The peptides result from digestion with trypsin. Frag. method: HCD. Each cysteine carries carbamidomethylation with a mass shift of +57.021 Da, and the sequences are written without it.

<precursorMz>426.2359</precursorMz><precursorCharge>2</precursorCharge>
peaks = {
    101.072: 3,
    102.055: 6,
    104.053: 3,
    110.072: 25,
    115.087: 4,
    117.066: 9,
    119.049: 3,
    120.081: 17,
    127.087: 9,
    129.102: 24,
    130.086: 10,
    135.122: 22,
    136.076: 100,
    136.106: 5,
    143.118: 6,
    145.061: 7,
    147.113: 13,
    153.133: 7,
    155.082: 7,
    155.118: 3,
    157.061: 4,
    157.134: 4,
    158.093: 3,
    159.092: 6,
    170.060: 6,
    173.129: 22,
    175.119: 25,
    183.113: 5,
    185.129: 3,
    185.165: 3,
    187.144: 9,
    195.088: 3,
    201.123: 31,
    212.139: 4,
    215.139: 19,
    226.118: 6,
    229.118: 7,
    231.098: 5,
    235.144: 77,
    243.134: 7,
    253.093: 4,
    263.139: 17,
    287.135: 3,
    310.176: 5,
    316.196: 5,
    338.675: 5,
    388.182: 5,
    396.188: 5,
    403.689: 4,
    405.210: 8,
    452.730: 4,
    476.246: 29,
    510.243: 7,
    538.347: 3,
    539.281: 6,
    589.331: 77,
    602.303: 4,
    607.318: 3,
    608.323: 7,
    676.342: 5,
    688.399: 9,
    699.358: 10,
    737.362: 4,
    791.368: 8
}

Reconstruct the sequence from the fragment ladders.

The precursor ion at m/z 426.2359 carries charge 2+, so its neutral mass is 850.457 Da.

With water plus a proton (19.018) as the starting point, the y ladder from the C-terminus reads:
y1 175.119: +156.101 = R
y3 405.210: +230.091 = a gap (could be E + T, or M + V, in either order)
y4 476.246: +71.036 = A
y5 589.331: +113.085 = L/I
y6 688.399: +99.068 = V
Last y ion to MH+: 163.07 = Y

Reading, N- to C-terminus: YVLA(230.091 Da)R (unresolved stretches are given as masses). L = Leu or Ile.

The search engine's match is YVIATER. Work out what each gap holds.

Gap 230.091 -> TE (230.090)
Whole peptide: calculated 850.455 Da, measured 850.457.

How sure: 99%
Fragment annotation: 102.055 immonium E, 136.076 immonium Y, 157.134 internal IA-CO, 158.093 y1-NH3, 175.119 y1, 185.129 internal IA, 231.098 internal TE, 235.144 a2, 263.139 b2, 287.135 y2-NH3, 388.182 y3-NH3, 405.210 y3, 476.246 y4, 589.331 y5, 688.399 y6